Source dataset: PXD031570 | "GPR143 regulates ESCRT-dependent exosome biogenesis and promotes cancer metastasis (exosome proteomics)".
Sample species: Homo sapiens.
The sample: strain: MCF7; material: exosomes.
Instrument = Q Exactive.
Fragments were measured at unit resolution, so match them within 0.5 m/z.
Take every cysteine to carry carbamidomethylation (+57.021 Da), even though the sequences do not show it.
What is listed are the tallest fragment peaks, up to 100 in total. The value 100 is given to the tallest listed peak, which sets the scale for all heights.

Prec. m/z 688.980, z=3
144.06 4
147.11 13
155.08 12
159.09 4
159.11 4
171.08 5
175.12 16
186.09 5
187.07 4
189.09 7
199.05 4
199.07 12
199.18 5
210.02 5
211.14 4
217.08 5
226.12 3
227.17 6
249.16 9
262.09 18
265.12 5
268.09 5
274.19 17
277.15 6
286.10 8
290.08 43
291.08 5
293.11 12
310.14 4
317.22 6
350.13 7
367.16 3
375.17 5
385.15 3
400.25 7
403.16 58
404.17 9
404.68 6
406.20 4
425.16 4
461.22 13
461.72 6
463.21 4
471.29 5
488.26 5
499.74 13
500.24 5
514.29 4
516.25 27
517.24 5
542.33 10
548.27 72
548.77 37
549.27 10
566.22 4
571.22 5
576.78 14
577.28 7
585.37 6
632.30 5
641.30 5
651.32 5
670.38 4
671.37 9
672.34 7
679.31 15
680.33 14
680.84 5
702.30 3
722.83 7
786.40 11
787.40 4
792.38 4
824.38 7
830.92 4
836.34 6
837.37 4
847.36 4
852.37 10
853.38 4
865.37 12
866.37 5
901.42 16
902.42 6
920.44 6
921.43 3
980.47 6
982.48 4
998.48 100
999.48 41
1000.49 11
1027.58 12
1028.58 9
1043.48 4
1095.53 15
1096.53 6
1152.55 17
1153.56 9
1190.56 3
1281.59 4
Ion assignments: none
Ranking: unassigned
Precursor neutral mass: 2063.918 Da